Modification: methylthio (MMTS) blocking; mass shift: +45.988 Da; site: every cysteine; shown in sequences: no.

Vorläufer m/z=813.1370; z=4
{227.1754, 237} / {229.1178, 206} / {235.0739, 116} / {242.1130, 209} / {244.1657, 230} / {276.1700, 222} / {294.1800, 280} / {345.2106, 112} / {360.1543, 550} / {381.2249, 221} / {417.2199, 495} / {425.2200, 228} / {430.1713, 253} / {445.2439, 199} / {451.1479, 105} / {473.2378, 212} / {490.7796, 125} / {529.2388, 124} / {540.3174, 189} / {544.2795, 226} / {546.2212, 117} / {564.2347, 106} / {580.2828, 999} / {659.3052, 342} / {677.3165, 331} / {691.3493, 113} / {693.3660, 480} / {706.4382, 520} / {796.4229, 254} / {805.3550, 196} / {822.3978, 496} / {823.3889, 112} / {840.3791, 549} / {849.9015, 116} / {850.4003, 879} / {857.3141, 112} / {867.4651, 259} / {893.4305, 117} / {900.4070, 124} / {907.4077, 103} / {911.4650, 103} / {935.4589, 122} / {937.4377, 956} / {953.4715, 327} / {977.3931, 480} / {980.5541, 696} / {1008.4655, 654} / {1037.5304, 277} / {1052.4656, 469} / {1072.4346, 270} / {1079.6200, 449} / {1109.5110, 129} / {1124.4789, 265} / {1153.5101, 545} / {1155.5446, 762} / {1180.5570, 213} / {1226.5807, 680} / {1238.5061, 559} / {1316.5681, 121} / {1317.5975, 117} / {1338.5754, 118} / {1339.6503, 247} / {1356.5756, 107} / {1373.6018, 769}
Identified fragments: 244.1657 y2 | 360.1543 internal PDF | 381.2249 y3 | 430.1713 b3 | 473.2378 internal PDFI | 529.2388 b4 | 544.2795 internal PDFIA | 805.3550 b6 | 849.9015 y15++ | 850.4003 y7 | 937.4377 y8 | 977.3931 b8 | 1008.4655 y9 | 1124.4789 b9 | 1155.5446 y10 | 1226.5807 y11 | 1238.5061 b10 | 1339.6503 y12
Candidate sequences:
#1 YEHVEFGDFNVLTPDFIAFASPQEDHPK - 99%
PTMs: none
Monoisotopic mass: 3248.5091 Da
Cleavages seen: 15 of 27
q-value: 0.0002
Protein: Tyrosine-protein phosphatase CDC14 (CDC14, Q00684)
Location: 170-197
Protein's organism: Saccharomyces cerevisiae
Order not shown by the fragments: Y1-H3, E5-F6, G7-D8, V11-T13, P14-F16, P22-D25, P27-K28

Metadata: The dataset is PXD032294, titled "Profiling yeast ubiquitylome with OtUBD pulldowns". Organism of origin: Saccharomyces cerevisiae. Yeast grown in YPD to mid-log phase and lysed by cryogrinding with NEM. Lysate was native or urea-denatured, then pulled down with OtUBD or control resin and eluted with glycine pH 2.5. Proteins were MMTS-alkylated, trypsin-digested and analysed by LC-MS/MS on a Q Exactive. Sample conditions: material: whole cell lysate, affinity pulldown eluate; medium: YPD; time: mid-exponential phase. For digestion, trypsin was used. The mass spectrometer used for acquisition was Q Exactive.